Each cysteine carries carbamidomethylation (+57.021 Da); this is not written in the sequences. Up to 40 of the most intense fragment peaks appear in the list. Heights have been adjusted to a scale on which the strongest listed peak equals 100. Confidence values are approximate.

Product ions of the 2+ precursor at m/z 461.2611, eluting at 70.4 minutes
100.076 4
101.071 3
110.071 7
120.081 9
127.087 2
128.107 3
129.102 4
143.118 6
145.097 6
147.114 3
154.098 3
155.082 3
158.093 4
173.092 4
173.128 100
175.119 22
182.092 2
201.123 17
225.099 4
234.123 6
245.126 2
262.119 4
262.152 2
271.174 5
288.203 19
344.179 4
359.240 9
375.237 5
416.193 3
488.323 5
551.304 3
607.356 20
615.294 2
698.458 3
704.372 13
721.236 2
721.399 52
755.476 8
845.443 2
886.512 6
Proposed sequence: SLNFTALR [secure]
Formula: C41H68N12O12; Calculated mass: 920.5080 Da; From protein: Conserved AdoMet-dependent methyltransferase with RNA interaction domain (ycbY, Q1LJ36); Neutral mass: 920.508 Da
What each peak is: 175.119 is y1, 288.203 is y2, 359.240 is y3, 607.356 is y5, 721.399 is y6, 201.123 is b2, 158.093 is y1-NH3, 271.174 is y2-NH3, 704.372 is y6-NH3, 173.128 is a2, 145.097 is int TA-CO, 155.082 is int TA-H2O, 173.092 is int TA, 234.123 is int NF-CO, 262.119 is int NF, 120.081 is immonium F

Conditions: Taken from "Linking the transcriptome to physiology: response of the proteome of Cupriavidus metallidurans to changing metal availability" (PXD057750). Sample source (organism): Cupriavidus metallidurans CH34. The sample: medium: Tris-buffered mineral salt medium with sodium gluconate. Proteolytic enzyme: trypsin. Spectra from Orbitrap Exploris 480, fragmentation method HCD.